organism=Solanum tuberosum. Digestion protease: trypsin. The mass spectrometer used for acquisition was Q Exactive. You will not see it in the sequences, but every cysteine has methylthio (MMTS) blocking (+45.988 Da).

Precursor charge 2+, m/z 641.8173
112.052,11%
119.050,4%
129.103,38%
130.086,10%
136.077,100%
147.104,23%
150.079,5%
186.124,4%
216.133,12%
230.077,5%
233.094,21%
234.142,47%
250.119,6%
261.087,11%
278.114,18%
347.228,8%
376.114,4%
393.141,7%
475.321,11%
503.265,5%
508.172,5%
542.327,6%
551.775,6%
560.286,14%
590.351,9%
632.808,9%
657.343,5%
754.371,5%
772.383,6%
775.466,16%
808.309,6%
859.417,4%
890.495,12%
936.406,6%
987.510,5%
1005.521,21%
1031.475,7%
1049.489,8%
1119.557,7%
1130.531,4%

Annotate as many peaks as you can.
129.103	y1-H2O
130.086	y1-NH3
136.077	imm Y
186.124	int. GK
216.133	y2-H2O
230.077	int. ND
234.142	y2
250.119	a2
261.087	b2-NH3
278.114	b2
347.228	y3
376.114	b3-NH3
393.141	b3
475.321	y4
503.265	y9²⁺
508.172	b4
551.775	y10-NH3²⁺
560.286	y10²⁺
590.351	y5
632.808	parent-H2O²⁺
775.466	y7
808.309	b7
890.495	y8
936.406	b8
987.510	y9-H2O
1005.521	y9
1031.475	b9-H2O
1049.489	b9
1119.557	y10

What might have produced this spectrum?
YNDDGKDKISK (very strong, 99%)